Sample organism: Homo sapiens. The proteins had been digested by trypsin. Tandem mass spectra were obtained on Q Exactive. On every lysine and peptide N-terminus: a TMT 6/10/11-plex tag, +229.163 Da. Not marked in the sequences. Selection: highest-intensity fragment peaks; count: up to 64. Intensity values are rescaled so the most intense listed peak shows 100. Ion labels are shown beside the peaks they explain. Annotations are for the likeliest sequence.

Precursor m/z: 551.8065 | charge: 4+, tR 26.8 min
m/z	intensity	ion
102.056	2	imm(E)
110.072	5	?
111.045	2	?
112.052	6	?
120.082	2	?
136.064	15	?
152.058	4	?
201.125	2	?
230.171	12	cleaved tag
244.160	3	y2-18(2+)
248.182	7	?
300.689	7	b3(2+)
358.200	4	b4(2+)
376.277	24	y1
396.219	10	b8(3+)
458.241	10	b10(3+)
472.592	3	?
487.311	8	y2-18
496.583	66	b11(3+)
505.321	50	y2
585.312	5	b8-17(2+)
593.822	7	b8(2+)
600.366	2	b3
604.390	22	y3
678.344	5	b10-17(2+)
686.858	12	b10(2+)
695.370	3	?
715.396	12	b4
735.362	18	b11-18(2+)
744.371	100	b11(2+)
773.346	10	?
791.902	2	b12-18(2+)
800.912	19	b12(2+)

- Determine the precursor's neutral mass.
  2203.197 Da. Working: subtract the proton mass 1.00728 from the m/z, then multiply by 4.

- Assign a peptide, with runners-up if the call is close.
  RVDDTRVDADDIVEK
Posterior probability: 99%

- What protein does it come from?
  EEIG family member 2 (EEIG2, Q5T8I3), residues 295 to 309.

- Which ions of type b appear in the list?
  b3, b4, b8, b10, b11 and b12.

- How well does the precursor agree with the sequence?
  Error +5.4 ppm vs. calculated m/z 551.8035.

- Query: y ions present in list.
  y1, y2 and y3.